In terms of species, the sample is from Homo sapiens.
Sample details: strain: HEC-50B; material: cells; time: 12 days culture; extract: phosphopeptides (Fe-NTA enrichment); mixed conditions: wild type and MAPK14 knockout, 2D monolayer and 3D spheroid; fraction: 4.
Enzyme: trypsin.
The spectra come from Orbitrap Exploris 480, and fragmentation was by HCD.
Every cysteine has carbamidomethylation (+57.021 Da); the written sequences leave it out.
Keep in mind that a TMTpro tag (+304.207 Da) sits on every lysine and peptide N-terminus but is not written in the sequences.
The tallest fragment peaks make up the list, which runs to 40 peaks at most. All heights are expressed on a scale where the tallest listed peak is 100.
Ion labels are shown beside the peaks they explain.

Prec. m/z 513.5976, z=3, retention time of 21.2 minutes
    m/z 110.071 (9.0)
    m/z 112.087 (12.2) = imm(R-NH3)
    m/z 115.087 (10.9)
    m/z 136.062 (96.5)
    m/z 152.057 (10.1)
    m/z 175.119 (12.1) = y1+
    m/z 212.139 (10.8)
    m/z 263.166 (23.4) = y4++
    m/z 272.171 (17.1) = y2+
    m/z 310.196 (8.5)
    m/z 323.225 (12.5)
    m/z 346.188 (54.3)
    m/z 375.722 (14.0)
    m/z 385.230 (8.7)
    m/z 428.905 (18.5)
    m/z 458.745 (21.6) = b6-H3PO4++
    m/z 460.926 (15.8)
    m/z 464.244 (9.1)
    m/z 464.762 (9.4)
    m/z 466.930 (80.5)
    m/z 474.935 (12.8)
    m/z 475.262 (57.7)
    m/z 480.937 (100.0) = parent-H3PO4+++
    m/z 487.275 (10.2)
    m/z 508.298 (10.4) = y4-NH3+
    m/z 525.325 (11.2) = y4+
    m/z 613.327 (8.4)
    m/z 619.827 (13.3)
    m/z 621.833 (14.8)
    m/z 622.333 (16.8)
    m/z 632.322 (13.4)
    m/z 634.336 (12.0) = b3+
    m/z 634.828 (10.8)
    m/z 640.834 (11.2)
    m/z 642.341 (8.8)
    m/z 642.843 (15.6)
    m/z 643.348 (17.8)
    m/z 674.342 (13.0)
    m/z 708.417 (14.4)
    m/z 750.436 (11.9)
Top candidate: EAEGS[Phospho]RRPPR [near certain]
Elemental formula: C54[13C]7H105N20[15N]2O22P; Precursor mass error: +1.5 ppm; Explained intensity: 26%; Source protein: NF-kappa-B inhibitor-like protein 1 (NFKBIL1, Q9UBC1); Position in protein: 219-228; Taxon: Homo sapiens